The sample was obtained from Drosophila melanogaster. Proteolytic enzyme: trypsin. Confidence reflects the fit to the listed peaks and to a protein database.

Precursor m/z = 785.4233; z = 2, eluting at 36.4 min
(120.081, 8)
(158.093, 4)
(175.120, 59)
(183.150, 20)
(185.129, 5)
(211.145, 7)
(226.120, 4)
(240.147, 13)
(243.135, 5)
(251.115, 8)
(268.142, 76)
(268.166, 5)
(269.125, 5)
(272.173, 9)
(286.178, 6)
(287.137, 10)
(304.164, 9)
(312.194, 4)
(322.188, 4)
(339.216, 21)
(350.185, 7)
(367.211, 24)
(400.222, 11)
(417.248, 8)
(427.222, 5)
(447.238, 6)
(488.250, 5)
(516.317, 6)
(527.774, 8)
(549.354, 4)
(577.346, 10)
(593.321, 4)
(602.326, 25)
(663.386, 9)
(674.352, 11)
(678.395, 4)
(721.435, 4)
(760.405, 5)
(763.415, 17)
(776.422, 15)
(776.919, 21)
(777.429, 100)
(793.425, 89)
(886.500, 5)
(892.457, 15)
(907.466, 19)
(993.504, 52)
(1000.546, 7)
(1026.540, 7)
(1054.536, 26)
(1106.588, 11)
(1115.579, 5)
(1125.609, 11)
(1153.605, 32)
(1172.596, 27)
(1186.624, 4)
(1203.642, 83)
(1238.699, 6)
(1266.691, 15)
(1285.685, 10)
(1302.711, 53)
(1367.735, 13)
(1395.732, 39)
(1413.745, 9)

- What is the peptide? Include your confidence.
  [Gln->pyro-Glu]-QRVPITDNFVIER
Posterior probability: 0.99

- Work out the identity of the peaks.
  immonium F at 120.081; y1-NH3+ at 158.093; y1+ at 175.120; PI-CO internal at 183.150; PI internal at 211.145; a2+ at 240.147; IE internal at 243.135; b2-NH3+ at 251.115; b2+ at 268.142; y2-NH3+ at 287.137; y2+ at 304.164; PIT internal at 312.194; a3+ at 339.216; b3-NH3+ at 350.185; b3+ at 367.211; y3-NH3+ at 400.222; y3+ at 417.248; PITD internal at 427.222; b4-NH3+ at 447.238; y8-H2O++ at 488.250; y4+ at 516.317; b9++ at 527.774; a5+ at 549.354; b5+ at 577.346; y10-H2O++ at 593.321; y10++ at 602.326; y5+ at 663.386; b6+ at 678.395; y6-NH3+ at 760.405; p-H2O++ at 776.422; p-NH3++ at 776.919; y6+ at 777.429; b7+ at 793.425; y7+ at 892.457; b8+ at 907.466; y8+ at 993.504; a9+ at 1026.540; b9+ at 1054.536; y9+ at 1106.588; a10+ at 1125.609; b10+ at 1153.605; y10-NH3+ at 1186.624; y10+ at 1203.642; a11+ at 1238.699; b11+ at 1266.691; y11-NH3+ at 1285.685; y11+ at 1302.711; a12+ at 1367.735; b12+ at 1395.732

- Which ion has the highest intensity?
  That's y6+ at m/z 777.429, in other words the last 6 residues (NFVIER), charge 1+.